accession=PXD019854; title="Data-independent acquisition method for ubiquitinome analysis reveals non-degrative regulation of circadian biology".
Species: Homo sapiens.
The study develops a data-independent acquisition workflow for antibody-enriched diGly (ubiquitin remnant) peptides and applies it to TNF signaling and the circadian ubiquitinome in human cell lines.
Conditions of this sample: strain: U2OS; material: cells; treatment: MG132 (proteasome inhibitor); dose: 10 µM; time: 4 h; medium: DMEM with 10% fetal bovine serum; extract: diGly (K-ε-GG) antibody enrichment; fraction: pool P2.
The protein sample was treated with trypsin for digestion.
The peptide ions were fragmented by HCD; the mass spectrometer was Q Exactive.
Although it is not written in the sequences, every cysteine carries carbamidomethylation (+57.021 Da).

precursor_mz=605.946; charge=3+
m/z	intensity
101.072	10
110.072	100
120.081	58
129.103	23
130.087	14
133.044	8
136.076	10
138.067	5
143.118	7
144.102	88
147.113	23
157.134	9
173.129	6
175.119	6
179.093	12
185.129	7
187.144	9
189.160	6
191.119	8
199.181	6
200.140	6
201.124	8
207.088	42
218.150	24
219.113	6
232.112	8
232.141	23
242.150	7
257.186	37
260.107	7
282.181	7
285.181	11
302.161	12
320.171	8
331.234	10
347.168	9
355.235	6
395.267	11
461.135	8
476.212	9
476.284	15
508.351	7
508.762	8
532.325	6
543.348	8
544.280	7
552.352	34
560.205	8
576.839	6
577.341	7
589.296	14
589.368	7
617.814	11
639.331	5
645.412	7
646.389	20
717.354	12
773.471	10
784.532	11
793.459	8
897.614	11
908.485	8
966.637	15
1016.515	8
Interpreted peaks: 147.11 (y1); 476.28 (y3); 589.37 (y4); 646.39 (y5); 793.46 (y6); 908.49 (y7); 129.10 (y1-H2O); 130.09 (y1-NH3); 461.14 (b4-H2O); 560.21 (b5-H2O); 120.08 (Imm-F); 133.04 (Imm-C(cam))
Likeliest peptide: DDM(+15.99)TVCVADFGLSK(+114.04)K, probability 90%
Modifications: oxidation on M3 and a diglycine remnant of ubiquitin on K14
Molecular formula: C75H122N20O28S2
Calculated mass: 1814.8179 Da
Share of listed intensity explained: 22%
Cleavages seen: 6 of 14
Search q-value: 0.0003
Order taken from the database: D1-A8, S13-K14